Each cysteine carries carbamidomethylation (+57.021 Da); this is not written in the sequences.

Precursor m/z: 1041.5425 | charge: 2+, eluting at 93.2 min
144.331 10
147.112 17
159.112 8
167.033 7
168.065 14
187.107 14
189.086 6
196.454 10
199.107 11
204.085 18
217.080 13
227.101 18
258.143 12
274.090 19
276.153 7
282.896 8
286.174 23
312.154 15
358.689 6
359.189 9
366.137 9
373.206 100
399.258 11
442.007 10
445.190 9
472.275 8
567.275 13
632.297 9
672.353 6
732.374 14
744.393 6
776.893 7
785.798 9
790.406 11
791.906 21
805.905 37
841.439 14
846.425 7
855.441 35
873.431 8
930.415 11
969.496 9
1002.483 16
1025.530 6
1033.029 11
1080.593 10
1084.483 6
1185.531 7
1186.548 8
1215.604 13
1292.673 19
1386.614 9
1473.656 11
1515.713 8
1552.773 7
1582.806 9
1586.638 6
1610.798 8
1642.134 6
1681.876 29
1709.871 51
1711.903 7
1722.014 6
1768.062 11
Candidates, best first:
- SVVLMSHLGRPDGNFVPEK: almost certain
Theoretical neutral mass: 2081.0728 Da
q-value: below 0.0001
Species: Sparus aurata
Stretches of unproven order: S1-V2, S6-L8, G9-R10, P11-D12, G13-N14
Assigned peaks: 373.206 (y3), 1709.871 (b16), 805.905 (b15++), 855.441 (b16++), 1681.876 (a16), 286.174 (b3), 1292.673 (b12), 227.101 (PE internal), 147.112 (y1), 1002.483 (y9), 732.374 (b14++), 187.107 (b2), 1215.604 (y11), 258.143 (y2-H2O), 790.406 (y7), 199.107 (PE-CO internal), 399.258 (b4), 1033.029 (precursor-NH3++), 1080.593 (b10), 1582.806 (a15), 159.112 (a2), 1610.798 (b15), 472.275 (y4), 1552.773 (y14), 846.425 (b16-H2O++), 776.893 (y14++), 276.153 (y2)

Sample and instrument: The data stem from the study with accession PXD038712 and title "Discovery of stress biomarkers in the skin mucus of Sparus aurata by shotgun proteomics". Sample source (organism): Sparus aurata. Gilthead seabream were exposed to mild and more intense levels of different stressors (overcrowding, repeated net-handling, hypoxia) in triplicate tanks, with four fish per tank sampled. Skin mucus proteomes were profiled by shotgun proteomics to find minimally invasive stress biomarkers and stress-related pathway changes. The sample: material: skin mucus; treatment: hypoxia. Peptides were produced with trypsin as the protease. Spectra were acquired on Q Exactive.